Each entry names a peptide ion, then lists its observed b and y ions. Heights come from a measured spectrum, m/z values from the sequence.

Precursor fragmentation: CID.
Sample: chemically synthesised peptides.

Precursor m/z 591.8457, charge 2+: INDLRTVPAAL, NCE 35
203.14, Intensität 3 "y2"
343.16, Intensität 2 "b3"
371.23, Intensität 59 "y4"
455.26, Intensität 4 "b8++"
456.25, Intensität 1 "b4"
470.30, Intensität 11 "y5"
478.28, Intensität 1 "y9++"
490.78, Intensität 9 "b9++"
526.30, Intensität 56 "b10++"
535.30, Intensität 3 "y10++"
571.34, Intensität 7 "y6"
612.35, Intensität 7 "b5"
713.39, Intensität 2 "b6"
727.45, Intensität 2 "y7"
812.46, Intensität 100 "b7"
840.53, Intensität 2 "y8"
955.56, Intensität 4 "y9"
980.55, Intensität 10 "b9"
1051.59, Intensität 5 "b10"

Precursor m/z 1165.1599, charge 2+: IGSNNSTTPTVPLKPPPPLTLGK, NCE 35
372.19, Intensität 1 "b4"
573.26, Intensität 1 "b6"
628.40, Intensität 4 "y6"
629.40, Intensität 2 "y12++"
674.31, Intensität 1 "b7"
725.46, Intensität 12 "y7"
775.36, Intensität 3 "b8"
777.98, Intensität 3 "y15++"
802.94, Intensität 2 "b16++"
822.51, Intensität 12 "y8"
828.51, Intensität 2 "y16++"
851.46, Intensität 2 "b17++"
872.41, Intensität 2 "b9"
879.03, Intensität 4 "y17++"
919.56, Intensität 100 "y9"
922.55, Intensität 4 "y18++"
956.53, Intensität 4 "b19++"
973.46, Intensität 3 "b10"
979.57, Intensität 5 "y19++"
1036.59, Intensität 14 "y20++"
1047.66, Intensität 7 "y10"
1063.60, Intensität 5 "b21++"
1072.53, Intensität 23 "b11"
1080.11, Intensität 4 "y21++"
1092.11, Intensität 2 "b22++"
1108.62, Intensität 5 "y22++"
1257.79, Intensität 87 "y12"
1282.66, Intensität 3 "b13"
1356.86, Intensität 8 "y13"
1410.76, Intensität 10 "b14"
1457.91, Intensität 2 "y14"
1507.81, Intensität 4 "b15"
1554.96, Intensität 44 "y15"
1656.01, Intensität 4 "y16"
1757.06, Intensität 2 "y17"

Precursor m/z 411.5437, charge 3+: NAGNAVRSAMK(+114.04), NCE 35
186.09, Intensität 16 "b2"
196.60, Intensität 2 "y2++"
243.11, Intensität 5 "b3"
261.16, Intensität 19 "y1"
342.18, Intensität 4 "b7++"
353.69, Intensität 5 "y5++"
357.15, Intensität 3 "b4"
385.70, Intensität 5 "b8++"
392.20, Intensität 61 "y2"
403.22, Intensität 10 "y6++"
421.22, Intensität 6 "b9++"
428.19, Intensität 2 "b5"
438.74, Intensität 8 "y7++"
463.23, Intensität 2 "y3"
486.74, Intensität 6 "b10++"
495.76, Intensität 18 "y8++"
524.27, Intensität 100 "y9++"
527.26, Intensität 2 "b6"
550.27, Intensität 5 "y4"
559.79, Intensität 43 "y10++"
706.37, Intensität 2 "y5"
841.43, Intensität 2 "b9"

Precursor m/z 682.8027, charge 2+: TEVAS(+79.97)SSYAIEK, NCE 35
231.10, Intensität 74 "b2"
276.16, Intensität 42 "y2"
330.17, Intensität 52 "b3"
355.69, Intensität 1 "y6++"
389.24, Intensität 30 "y3"
399.21, Intensität 6 "y7++"
401.20, Intensität 27 "b4"
460.28, Intensität 31 "y4"
482.70, Intensität 5 "y8++"
518.22, Intensität 42 "y9++"
567.76, Intensität 69 "y10++"
568.20, Intensität 64 "b5"
623.34, Intensität 33 "y5"
632.28, Intensität 15 "y11++"
655.23, Intensität 100 "b6"
710.37, Intensität 29 "y6"
742.27, Intensität 5 "b7"
797.40, Intensität 18 "y7"
905.33, Intensität 3 "b8"
964.40, Intensität 47 "y8"
976.37, Intensität 8 "b9"
1035.44, Intensität 75 "y9"
1089.45, Intensität 18 "b10"
1134.51, Intensität 57 "y10"
1218.49, Intensität 7 "b11"

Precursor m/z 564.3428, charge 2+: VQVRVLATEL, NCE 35
228.13, Intensität 7 "b2"
261.14, Intensität 11 "y2"
327.20, Intensität 3 "b3"
362.19, Intensität 19 "y3"
383.75, Intensität 3 "b7++"
433.23, Intensität 28 "y4"
434.27, Intensität 12 "b8++"
450.78, Intensität 6 "y8++"
483.30, Intensität 8 "b4"
498.80, Intensität 100 "b9++"
514.81, Intensität 6 "y9++"
546.31, Intensität 28 "y5"
582.37, Intensität 12 "b5"
645.38, Intensität 4 "y6"
695.46, Intensität 58 "b6"
766.49, Intensität 46 "b7"
801.48, Intensität 7 "y7"
867.54, Intensität 44 "b8"
900.55, Intensität 17 "y8"
996.58, Intensität 11 "b9"

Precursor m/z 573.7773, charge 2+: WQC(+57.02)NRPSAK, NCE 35
201.62, Intensität 2 "y4++"
218.15, Intensität 2 "y2"
315.15, Intensität 19 "b2"
402.23, Intensität 20 "y4"
416.71, Intensität 6 "y7++"
475.18, Intensität 8 "b3"
480.74, Intensität 25 "y8++"
500.72, Intensität 5 "b8++"
558.34, Intensität 15 "y5"
589.22, Intensität 1 "b4"
672.38, Intensität 15 "y6"
745.32, Intensität 35 "b5"
832.41, Intensität 100 "y7"
842.37, Intensität 1 "b6"
929.40, Intensität 3 "b7"
960.47, Intensität 5 "y8"
1000.44, Intensität 19 "b8"

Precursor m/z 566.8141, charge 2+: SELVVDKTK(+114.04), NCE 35
217.08, Intensität 17 "b2"
261.16, Intensität 10 "y1"
330.17, Intensität 40 "b3"
362.20, Intensität 10 "y2"
402.23, Intensität 4 "y6++"
429.23, Intensität 39 "b4"
458.78, Intensität 23 "y7++"
490.30, Intensität 13 "y3"
523.30, Intensität 2 "y8++"
528.30, Intensität 22 "b5"
605.33, Intensität 50 "y4"
643.33, Intensität 7 "b6"
704.39, Intensität 100 "y5"
771.42, Intensität 5 "b7"
803.46, Intensität 33 "y6"
872.47, Intensität 13 "b8"
916.55, Intensität 8 "y7"